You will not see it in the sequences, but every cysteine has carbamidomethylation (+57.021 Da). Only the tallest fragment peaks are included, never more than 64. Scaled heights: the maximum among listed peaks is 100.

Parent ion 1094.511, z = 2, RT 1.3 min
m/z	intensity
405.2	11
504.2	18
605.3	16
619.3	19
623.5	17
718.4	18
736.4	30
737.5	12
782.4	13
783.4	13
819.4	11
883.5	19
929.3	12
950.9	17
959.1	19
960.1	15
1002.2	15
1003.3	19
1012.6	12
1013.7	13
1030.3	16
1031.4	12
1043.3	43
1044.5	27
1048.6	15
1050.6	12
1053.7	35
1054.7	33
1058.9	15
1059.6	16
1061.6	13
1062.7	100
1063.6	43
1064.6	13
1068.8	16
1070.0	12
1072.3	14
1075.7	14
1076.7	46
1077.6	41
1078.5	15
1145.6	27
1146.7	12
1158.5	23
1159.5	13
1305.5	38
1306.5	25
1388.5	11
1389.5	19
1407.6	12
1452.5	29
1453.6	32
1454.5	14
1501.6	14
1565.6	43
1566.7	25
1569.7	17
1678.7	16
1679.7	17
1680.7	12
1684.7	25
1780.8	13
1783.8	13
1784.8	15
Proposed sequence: ALSHTLLM(ox)FDNFYDVEEK (confidence 99%)
Modifications: oxidation on M8 | Share of listed intensity explained: 52% | Bond coverage: 13 of 17 | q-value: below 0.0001 | Neutral mass: 2187.007 Da | Stretches of unproven order: L2-S3, H4-T5, E16-K18
What each peak is:
mz,ion
1043.3,y8
1565.6,y12
1305.5,y10
1453.6,y11 M+1
736.4,b7
1452.5,y11
1044.5,y8 M+1
1145.6,b10
1566.7,y12 M+1
1684.7,b14
1306.5,y10 M+1
1158.5,y9
959.1,y15^2+
619.3,y5
1389.5,b12-NH3
883.5,b8
504.2,y4
718.4,b7-H2O
1679.7,y13 M+1
1569.7,b13
1678.7,y13
605.3,b6-H2O
1030.3,b9
1058.9,y17^2+
1784.8,b15 M+1
1159.5,y9 M+1
1783.8,b15
782.4,y6
737.5,b7 M+1
929.3,y7
1031.4,b9 M+1
1146.7,b10 M+1
405.2,y3

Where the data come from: The study profiles the proteome of Salmonella enterica serovar Typhimurium cells infected with the giant phage SPN3US. It compares them with an uninfected culture at 20 minutes post infection. Each sample's gel lane was cut into six slices that were analysed separately. The digesting enzyme was trypsin. Measurements were performed with LTQ Orbitrap Velos as the instrument. Expect fragment mass errors of up to 0.5 m/z.